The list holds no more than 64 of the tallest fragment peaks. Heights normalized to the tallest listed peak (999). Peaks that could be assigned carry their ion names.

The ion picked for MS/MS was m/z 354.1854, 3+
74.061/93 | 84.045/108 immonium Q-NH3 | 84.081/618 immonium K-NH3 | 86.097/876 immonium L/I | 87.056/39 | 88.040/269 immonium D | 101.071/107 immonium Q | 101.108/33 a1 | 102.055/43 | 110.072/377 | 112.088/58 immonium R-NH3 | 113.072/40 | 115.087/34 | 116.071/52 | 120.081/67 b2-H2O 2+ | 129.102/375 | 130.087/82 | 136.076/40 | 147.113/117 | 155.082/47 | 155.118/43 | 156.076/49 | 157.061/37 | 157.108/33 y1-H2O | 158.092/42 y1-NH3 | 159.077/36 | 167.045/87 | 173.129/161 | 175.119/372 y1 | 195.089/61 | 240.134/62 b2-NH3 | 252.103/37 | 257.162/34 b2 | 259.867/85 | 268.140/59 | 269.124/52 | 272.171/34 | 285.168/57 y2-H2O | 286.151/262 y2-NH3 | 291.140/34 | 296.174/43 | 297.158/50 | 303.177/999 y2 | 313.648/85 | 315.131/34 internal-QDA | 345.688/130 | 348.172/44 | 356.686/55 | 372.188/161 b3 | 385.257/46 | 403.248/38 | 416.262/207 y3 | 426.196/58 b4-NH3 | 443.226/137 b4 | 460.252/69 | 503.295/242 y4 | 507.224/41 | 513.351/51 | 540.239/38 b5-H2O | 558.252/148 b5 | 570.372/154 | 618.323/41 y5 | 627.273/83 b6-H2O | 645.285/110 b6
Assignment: KQDADSLQR (0.99)
Mods: none; Theoretical neutral mass: 1059.5309 Da; Precursor error: +3.3 ppm; Share of listed intensity explained: 64%; Neutral mass: 1059.534 Da; Stretches of unproven order: K1-Q2

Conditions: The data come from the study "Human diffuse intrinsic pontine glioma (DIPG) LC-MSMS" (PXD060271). The sample comes from Homo sapiens. The study examines how H3.3K27M oncohistones drive CREB5/ID1 expression to sustain stem-like states in diffuse intrinsic pontine glioma (DIPG) cells, and how CREB5 works with the chromatin remodeler BRG1. This dataset is an anti-Flag immunoprecipitation mass spectrometry experiment in DIPG cells, comparing a Flag-tagged bait with an empty vector control. The protein sample was treated with trypsin for digestion. Acquisition details: instrument Q Exactive HF, fragmentation HCD.